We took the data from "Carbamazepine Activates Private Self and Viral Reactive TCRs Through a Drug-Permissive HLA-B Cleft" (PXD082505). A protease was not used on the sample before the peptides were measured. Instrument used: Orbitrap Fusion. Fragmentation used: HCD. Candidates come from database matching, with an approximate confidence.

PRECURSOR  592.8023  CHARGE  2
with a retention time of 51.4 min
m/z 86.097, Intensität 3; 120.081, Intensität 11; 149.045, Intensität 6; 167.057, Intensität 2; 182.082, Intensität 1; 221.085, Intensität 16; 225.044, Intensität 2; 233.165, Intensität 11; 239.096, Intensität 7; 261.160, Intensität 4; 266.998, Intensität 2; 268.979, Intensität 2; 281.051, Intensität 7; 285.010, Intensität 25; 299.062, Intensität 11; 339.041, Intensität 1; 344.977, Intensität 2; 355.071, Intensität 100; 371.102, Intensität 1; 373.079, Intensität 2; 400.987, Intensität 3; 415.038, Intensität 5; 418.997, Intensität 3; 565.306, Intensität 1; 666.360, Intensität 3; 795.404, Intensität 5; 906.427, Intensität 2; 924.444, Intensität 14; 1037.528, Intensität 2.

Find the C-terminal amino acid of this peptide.
The residue is tyrosine (Y).

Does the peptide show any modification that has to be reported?
None.

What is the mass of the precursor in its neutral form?
Taking the proton mass 1.00728 off the m/z and then multiplying by 2 gives 1183.590 Da.

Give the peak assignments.
L/I immonium	86.097
F immonium	120.081
y1	182.082
a2	233.165
b2	261.160
y4	565.306
y5	666.360
y6	795.404
y7-H2O	906.427
y7	924.444
y8	1037.528

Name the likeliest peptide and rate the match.
FLEETNRLY
How sure: almost certain, 99%
Alternative assignments: nothing close

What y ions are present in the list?
y1, y4, y5, y6, y7 and y8.

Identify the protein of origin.
Cullin-4B (CUL4B, Q13620), residues 389 to 397.

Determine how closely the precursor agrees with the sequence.
The mass error is +2.3 ppm, as the calculated m/z is 592.8009.